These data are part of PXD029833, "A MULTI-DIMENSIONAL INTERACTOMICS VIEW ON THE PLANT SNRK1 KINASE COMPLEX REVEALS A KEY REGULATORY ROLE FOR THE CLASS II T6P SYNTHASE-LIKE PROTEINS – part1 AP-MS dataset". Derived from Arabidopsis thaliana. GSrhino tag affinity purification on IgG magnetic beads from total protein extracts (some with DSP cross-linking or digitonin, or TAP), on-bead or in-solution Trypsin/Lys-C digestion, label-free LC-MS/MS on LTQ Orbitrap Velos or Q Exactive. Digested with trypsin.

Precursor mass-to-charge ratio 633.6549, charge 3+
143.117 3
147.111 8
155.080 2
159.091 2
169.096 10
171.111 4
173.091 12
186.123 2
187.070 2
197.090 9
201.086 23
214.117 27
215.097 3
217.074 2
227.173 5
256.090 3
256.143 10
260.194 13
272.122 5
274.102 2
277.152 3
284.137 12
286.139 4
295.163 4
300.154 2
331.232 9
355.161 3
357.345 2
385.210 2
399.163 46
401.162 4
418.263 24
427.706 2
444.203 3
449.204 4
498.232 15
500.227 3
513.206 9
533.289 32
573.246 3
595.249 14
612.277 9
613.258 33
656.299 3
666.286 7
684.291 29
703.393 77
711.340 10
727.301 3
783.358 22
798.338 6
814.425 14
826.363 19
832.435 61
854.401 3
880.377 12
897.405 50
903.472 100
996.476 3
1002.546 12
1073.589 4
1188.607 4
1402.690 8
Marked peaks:
ion	m/z
y1	147.111
y2	260.194
y3	331.232
y4	418.263
y5	533.289
y7	703.393
y8	832.435
y9	903.472
y10	1002.546
y11	1073.589
y12	1188.607
y14	1402.690
b2	214.117
b5	612.277
b6	711.340
b7	826.363
b8	897.405
b9	996.476
y8-18	814.425
b2-17	197.090
b5-17	595.249
b8-17	880.377
a2	186.123
int AV-28	143.117
int AV	171.111
int AE-28	173.091
int DA	187.070
int AE	201.086
int N[Deamidated]SA-18	256.090
int PW-28	256.143
int AEA	272.122
int N[Deamidated]SA	274.102
int PW	284.137
int VDA	286.139
int VAE	300.154
int PWD	399.163
int DVDA	401.162
int PWDV	498.232
int NPWD	513.206
int PWDVD	613.258
int PWDVDA	684.291
immonium W	159.091
Shortlist:
#1 VNPWDVDAVAEAVN[Deamidated]SALK, near certain, 99%
Formula: C84H131N21O29
Monoisotopic mass: 1897.9422 Da
Backbone bonds with an ion: 14 of 17
Order not shown by the fragments: V1-N2, P3-W4, A12-V13